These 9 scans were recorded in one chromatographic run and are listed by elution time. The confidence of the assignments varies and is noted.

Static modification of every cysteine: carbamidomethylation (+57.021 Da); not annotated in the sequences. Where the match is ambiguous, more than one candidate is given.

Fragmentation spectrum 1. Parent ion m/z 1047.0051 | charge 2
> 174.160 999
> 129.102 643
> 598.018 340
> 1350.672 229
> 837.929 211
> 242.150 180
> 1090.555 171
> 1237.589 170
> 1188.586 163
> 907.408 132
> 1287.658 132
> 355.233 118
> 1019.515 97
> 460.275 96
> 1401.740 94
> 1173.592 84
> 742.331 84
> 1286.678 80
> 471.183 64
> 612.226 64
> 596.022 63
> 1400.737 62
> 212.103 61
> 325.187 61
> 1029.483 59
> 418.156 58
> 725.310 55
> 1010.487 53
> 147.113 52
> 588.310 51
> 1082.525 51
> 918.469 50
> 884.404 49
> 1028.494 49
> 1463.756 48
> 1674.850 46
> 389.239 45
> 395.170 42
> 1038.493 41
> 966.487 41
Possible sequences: {"STDNPNILM[Oxidation]ATCAQVALEK via the M+1 peak": "99%"}
Monoisotopic mass: 2090.9976 Da
Order taken from the database: S1-N4, P5-N6, C12-V15, L17-E18
Explained peaks: [(147.113, "y1"), (389.239, "y3"), (460.275, "y4"), (918.469, "y8"), (1019.515, "y9"), (1090.555, "y10"), (1237.589, "y11"), (1350.672, "y12"), (1463.756, "y13"), (1674.850, "y15"), (837.929, "y15(2+)"), (418.156, "b4"), (742.331, "b7"), (129.102, "y1-H2O"), (1173.592, "y11-CH4SO"), (1286.678, "y12-CH4SO"), (612.226, "b6-NH3"), (725.310, "b7-NH3"), (325.187, "PNI internal")]

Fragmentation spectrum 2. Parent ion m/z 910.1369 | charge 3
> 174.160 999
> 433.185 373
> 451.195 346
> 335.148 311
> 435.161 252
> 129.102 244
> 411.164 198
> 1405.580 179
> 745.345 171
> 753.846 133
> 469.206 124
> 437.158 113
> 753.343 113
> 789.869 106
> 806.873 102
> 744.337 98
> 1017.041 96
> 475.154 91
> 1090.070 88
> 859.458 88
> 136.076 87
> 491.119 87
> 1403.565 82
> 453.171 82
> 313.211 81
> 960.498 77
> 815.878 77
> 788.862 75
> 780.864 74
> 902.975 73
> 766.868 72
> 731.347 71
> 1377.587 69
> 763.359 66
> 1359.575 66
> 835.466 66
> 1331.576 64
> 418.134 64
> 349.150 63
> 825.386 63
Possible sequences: {"NAYSLFLNSPEASSGQIIFGGIDKAK via the M+1 peak": "55%"}
Explained peaks: [(835.466, "y8"), (859.458, "y17(2+)"), (902.975, "y18(2+)"), (1090.070, "y21(2+)"), (349.150, "b3"), (129.102, "y1-H2O"), (136.076, "imm Y")]

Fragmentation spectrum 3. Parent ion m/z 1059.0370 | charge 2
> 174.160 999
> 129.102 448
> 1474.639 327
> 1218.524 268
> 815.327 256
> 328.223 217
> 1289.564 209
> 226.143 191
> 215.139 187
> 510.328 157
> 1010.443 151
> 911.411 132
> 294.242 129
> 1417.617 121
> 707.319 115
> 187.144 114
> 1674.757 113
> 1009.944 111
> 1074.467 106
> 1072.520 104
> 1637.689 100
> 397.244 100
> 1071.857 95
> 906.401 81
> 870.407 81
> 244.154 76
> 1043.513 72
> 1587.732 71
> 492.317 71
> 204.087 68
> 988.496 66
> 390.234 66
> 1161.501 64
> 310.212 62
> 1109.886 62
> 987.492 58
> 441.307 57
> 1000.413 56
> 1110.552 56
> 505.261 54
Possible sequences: {"TILLSLGGAAGSYGFSDDATAK via the M+2 peak": "99%"}
Monoisotopic mass: 2114.0532 Da
Order taken from the database: T1-I2, G8-A9, G14-F15, S16-D17, A19-K22
Explained peaks: [(390.234, "y4"), (505.261, "y5"), (707.319, "y7"), (911.411, "y9"), (1074.467, "y10"), (1161.501, "y11"), (1218.524, "y12"), (1289.564, "y13"), (1417.617, "y15"), (1474.639, "y16"), (1587.732, "y17"), (1674.757, "y18"), (215.139, "b2"), (328.223, "b3"), (441.307, "b4"), (129.102, "y1-H2O"), (310.212, "b3-H2O"), (510.328, "b5-H2O"), (187.144, "a2")]

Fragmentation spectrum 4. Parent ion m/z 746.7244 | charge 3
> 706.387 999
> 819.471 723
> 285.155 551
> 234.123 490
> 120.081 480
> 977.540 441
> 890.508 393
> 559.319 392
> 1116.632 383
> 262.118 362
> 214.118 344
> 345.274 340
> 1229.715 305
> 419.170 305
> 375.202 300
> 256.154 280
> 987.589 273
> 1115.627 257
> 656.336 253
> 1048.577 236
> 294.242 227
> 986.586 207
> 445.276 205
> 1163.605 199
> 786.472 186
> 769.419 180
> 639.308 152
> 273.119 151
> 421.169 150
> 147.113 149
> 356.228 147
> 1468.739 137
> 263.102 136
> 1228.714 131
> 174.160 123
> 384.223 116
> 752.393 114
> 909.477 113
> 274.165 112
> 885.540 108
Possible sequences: {"VNAVSNAIGTFDASALFNAQVK via the M+1 peak": "99%"}
Monoisotopic mass: 2236.1488 Da
Order taken from the database: V1-N2, S5-A7, G9-F11, A19-V21
Explained peaks: [(147.113, "y1"), (445.276, "y4"), (559.319, "y5"), (706.387, "y6"), (819.471, "y7"), (890.508, "y8"), (977.540, "y9"), (1048.577, "y10"), (1163.605, "y11"), (1468.739, "y14"), (214.118, "b2"), (285.155, "b3"), (384.223, "b4"), (656.336, "b7"), (769.419, "b8"), (356.228, "y3-H2O"), (639.308, "b7-NH3"), (752.393, "b8-NH3"), (909.477, "b10-H2O"), (234.123, "FN-CO internal"), (262.118, "FN internal"), (263.102, "FD internal"), (273.119, "SNA internal"), (375.202, "LFN internal"), (421.169, "GTFD internal"), (120.081, "imm F")]

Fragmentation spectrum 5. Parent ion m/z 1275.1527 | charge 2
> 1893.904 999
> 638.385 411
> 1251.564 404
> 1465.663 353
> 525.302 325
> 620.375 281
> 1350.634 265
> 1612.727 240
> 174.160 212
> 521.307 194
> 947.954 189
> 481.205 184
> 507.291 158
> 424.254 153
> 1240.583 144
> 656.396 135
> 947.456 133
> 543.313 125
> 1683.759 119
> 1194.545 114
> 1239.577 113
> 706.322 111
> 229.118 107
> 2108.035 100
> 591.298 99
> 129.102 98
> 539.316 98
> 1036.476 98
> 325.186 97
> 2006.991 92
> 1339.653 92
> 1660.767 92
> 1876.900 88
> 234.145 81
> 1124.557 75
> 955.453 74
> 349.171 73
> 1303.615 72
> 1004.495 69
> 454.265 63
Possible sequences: {"ALGTVTLPLAFN[Deamidated]VGGTGSSVDLEDSK": "50%", "ALGTVTLPIAFN[Deamidated]VGGTGSSVDLEDSK": "50%"}
The I/L forms fit the peaks equally well.
Explained peaks under the best match: [(234.145, "y2"), (349.171, "y3"), (591.298, "y5"), (706.322, "y6"), (1036.476, "y10"), (1194.545, "y12"), (1251.564, "y13"), (1350.634, "y14"), (1465.663, "y15"), (1612.727, "y16"), (1683.759, "y17"), (1893.904, "y19"), (947.456, "y19(2+)"), (2006.991, "y20"), (2108.035, "y21"), (543.313, "b6"), (656.396, "b7"), (129.102, "y1-H2O"), (325.186, "b4-H2O"), (424.254, "b5-H2O"), (525.302, "b6-H2O"), (638.385, "b7-H2O"), (229.118, "DL internal"), (947.954, "y19(2+) iso1")]

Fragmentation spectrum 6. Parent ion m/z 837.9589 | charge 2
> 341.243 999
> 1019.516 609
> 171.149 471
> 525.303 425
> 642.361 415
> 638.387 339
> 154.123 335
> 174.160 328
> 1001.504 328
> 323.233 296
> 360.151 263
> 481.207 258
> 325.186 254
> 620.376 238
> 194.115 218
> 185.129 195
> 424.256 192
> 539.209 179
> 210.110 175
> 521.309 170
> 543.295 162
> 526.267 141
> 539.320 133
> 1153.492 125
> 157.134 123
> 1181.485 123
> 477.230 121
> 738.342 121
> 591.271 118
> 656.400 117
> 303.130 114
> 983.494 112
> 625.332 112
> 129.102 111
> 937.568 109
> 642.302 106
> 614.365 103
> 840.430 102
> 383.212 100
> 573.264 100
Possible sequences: {"ALGTVTLPLAFNVGGTGS": "45%", "ALGTVTLPIAFNVGGTGS": "45%"}
The I/L forms fit the peaks equally well.
Explained peaks under the best match: [(477.230, "y6"), (591.271, "y7"), (738.342, "y8"), (1019.516, "y11"), (185.129, "b2"), (656.400, "b7"), (937.568, "b10"), (303.130, "y4-H2O"), (360.151, "y5-H2O"), (573.264, "y7-H2O"), (1001.504, "y11-H2O"), (325.186, "b4-H2O"), (424.256, "b5-H2O"), (525.303, "b6-H2O"), (638.387, "b7-H2O"), (157.134, "a2"), (543.295, "PLAFN internal"), (642.361, "PLAFNV internal")]

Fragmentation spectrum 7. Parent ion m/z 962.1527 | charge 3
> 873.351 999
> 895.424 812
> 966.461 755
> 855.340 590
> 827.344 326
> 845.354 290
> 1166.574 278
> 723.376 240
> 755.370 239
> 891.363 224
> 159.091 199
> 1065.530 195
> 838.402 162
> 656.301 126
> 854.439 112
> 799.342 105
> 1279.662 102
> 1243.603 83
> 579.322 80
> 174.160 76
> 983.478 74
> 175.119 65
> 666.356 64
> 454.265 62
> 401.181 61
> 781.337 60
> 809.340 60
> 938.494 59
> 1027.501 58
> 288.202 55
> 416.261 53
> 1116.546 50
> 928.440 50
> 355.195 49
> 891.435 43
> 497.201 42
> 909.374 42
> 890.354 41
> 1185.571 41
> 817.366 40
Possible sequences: {"VETHEFTAEISQLM[Oxidation]SLIINTVYSNK via the M+1 peak": "35%"}
Explained peaks: [(938.494, "y8")]

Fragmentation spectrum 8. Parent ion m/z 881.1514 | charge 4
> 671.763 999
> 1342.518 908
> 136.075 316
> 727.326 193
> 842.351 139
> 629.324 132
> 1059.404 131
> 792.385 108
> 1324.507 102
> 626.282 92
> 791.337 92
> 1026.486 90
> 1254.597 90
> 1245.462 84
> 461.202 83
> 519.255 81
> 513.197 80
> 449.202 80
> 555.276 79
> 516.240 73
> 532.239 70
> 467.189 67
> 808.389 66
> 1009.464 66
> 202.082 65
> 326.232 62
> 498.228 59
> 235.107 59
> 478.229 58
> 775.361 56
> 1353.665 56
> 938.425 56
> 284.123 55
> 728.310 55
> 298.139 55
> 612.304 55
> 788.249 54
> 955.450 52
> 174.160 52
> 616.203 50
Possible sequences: {"NSNSLIYYALDVYAYDVTIPGEGCN[Deamidated]GDGTSYK via the M+1 peak": "90%"}
Monoisotopic mass: 3519.5664 Da
Order taken from the database: N1-S2, N3-L5, L10-D11, Y13-T18, G21-E22, G23-C24, G26-D27, G28-K32
Explained peaks: [(555.276, "y5"), (727.326, "y7"), (842.351, "y8"), (1059.404, "y10"), (1245.462, "y12"), (1342.518, "y13"), (671.763, "y13(2+)"), (728.310, "y14(2+)"), (202.082, "b2"), (516.240, "b5"), (629.324, "b6"), (792.385, "b7"), (955.450, "b8"), (1026.486, "b9"), (1254.597, "b11"), (1353.665, "b12"), (1324.507, "y13-H2O"), (498.228, "b5-H2O"), (775.361, "b7-NH3"), (938.425, "b8-NH3"), (1009.464, "b9-NH3"), (235.107, "YA internal"), (284.123, "PGE internal"), (449.202, "DVYA internal"), (513.197, "YAYD internal"), (616.203, "PGEGCN[Deamidated] internal"), (136.075, "imm Y")]

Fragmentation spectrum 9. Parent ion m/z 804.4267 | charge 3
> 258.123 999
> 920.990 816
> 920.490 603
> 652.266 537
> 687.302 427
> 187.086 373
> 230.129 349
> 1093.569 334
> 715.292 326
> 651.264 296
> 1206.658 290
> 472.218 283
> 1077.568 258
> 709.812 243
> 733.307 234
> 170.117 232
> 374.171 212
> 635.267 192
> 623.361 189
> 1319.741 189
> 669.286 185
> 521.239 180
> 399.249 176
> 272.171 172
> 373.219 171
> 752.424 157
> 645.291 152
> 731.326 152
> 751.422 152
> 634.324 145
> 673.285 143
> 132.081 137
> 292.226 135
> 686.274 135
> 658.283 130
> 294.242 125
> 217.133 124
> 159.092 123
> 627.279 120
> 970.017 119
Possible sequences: {"AWVDVPFEFIIENVQHLTPR via the M+1 peak": "99%"}
Monoisotopic mass: 2409.2481 Da
Order taken from the database: A1-W2, V3-D4, P6-F9, E12-V14, H16-L17, P19-R20
Explained peaks: [(272.171, "y2"), (373.219, "y3"), (623.361, "y5"), (751.422, "y6"), (1093.569, "y9"), (1206.658, "y10"), (1319.741, "y11"), (920.490, "y15(2+)"), (970.017, "y16(2+)"), (258.123, "b2"), (472.218, "b4"), (230.129, "a2"), (374.171, "PFE internal"), (521.239, "PFEF internal"), (634.324, "PFEFI internal"), (159.092, "imm W"), (752.424, "y6 iso1"), (920.990, "y15(2+) iso1")]

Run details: Sample species: Candida albicans. Biofilm EVs (20 µg protein) lysed in SDS with sonication, TCA precipitated, SP3 bead cleanup, DTT/IAA, Trypsin/Lys-C digestion; nanoLC (PepMap C18) coupled to Q Exactive, data-dependent MS/MS, Mascot search against Swiss-Prot Fungi. Recorded for this sample: strain: SC5314; material: biofilm-derived extracellular vesicles; medium: RPMI 1640 with HEPES; time: 48 h biofilm growth. Proteolytic enzyme: trypsin. Instrument of acquisition: Q Exactive HF.